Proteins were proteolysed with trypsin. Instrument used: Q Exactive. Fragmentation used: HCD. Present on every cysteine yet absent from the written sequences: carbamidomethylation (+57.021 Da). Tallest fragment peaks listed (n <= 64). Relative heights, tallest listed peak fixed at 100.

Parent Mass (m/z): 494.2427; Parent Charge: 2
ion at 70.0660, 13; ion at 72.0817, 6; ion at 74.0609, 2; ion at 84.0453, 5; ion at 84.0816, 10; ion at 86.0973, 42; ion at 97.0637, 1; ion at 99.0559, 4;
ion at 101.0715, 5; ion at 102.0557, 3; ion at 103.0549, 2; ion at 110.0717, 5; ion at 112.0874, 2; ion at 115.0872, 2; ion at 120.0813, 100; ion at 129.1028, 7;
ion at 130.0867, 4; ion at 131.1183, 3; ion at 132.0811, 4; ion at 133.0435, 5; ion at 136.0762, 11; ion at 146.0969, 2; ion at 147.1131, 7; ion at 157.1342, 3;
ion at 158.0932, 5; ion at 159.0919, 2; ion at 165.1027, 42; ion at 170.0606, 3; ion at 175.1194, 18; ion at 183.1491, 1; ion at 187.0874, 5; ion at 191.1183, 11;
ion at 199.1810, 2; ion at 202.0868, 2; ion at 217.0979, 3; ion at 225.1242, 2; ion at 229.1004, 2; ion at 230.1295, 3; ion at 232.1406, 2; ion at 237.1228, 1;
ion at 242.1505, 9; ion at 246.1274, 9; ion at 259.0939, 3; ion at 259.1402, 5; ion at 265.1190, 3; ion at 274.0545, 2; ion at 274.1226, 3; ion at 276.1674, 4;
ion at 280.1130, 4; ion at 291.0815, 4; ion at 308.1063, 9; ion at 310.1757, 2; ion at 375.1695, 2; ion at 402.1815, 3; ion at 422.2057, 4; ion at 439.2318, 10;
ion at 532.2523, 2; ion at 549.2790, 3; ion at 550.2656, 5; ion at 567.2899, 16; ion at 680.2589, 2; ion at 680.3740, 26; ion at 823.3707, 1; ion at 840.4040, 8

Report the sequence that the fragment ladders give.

With m/z 494.2427 and charge 2+, the precursor has a neutral mass of 986.471 Da.

y series, C-terminal residue first, counted from water plus a proton (19.018):
y1 175.1194: +156.1016 = R
y2 276.1674: +101.0480 = T
y3 439.2318: +163.0644 = Y
y4 567.2899: +128.0581 = Q
y5 680.3740: +113.0841 = L/I
y6 840.4040: +160.0300 = C(+57.02)
From the final y ion to the full peptide (MH+): 147.07 = F

Peptide matched to the spectrum: FCLQYTR, computed mass 986.464 Da. The steps do not tell L from I, so the letters chosen there are not shown by the ladders.

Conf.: 99%
Labelled peaks:
m/z 120.08: immonium F
m/z 86.10: immonium L/I
m/z 680.37: y5
m/z 175.12: y1
m/z 567.29: y4
m/z 136.08: immonium Y
m/z 439.23: y3
m/z 308.11: b2
m/z 246.13: internal CL-CO
m/z 242.15: internal LQ
m/z 840.40: y6
m/z 550.27: y4-NH3
m/z 158.09: y1-NH3
m/z 84.05: immonium Q-NH3
m/z 101.07: immonium Q
m/z 259.14: y2-NH3
m/z 133.04: immonium C(cam)
m/z 276.17: y2
m/z 280.11: a2
m/z 422.21: y3-NH3
m/z 274.12: internal CL
m/z 402.18: internal CLQ
m/z 265.12: internal YT
m/z 549.28: y4-H2O
m/z 112.09: immonium R-NH3
m/z 74.06: immonium T
m/z 823.37: y6-NH3
m/z 237.12: internal YT-CO